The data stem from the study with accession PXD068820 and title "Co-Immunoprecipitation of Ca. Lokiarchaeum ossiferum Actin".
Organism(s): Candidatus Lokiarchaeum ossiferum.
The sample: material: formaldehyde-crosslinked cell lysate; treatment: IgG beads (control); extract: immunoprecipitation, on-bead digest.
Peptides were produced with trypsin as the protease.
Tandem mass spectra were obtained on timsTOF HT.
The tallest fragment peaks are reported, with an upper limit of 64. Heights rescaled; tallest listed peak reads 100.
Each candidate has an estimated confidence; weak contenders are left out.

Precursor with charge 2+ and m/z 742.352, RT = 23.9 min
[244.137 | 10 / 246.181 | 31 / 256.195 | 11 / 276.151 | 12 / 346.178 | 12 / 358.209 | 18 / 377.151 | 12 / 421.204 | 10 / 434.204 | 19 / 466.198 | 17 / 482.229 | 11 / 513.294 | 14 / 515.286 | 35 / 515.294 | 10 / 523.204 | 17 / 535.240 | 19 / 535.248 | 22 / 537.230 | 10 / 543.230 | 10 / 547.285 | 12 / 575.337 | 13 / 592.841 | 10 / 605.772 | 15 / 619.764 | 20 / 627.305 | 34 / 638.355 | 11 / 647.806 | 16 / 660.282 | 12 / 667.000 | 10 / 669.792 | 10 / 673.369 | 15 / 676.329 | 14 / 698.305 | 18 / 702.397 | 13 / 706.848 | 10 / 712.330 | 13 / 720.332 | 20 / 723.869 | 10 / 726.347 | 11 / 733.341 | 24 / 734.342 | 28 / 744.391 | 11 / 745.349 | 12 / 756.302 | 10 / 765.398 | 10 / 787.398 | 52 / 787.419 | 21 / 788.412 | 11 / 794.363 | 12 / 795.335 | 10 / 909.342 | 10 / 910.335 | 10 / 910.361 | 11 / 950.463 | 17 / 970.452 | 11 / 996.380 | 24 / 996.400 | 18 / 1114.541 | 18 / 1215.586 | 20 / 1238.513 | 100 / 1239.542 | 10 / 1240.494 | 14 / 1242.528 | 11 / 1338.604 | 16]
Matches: {"TEYERDDSIEVK": "probable, 90%"}
Modified residues: none | Chemical formula: C62H98N16O26 | Share of listed intensity explained: 31% | Bond coverage: 5 of 11 | From protein: Tetratricopeptide repeat protein (NEF87_004616, A0ABY6I0I9) | Protein positions: 218-229
What each peak is:
246.181: y2
523.204: b4
575.337: y5
619.764: b10 2+
627.305: y10 2+
660.282: b11-H2O 2+
733.341: parent-H2O 2+
787.398: y7-H2O
909.342: b7
996.400: b8
1238.513: b10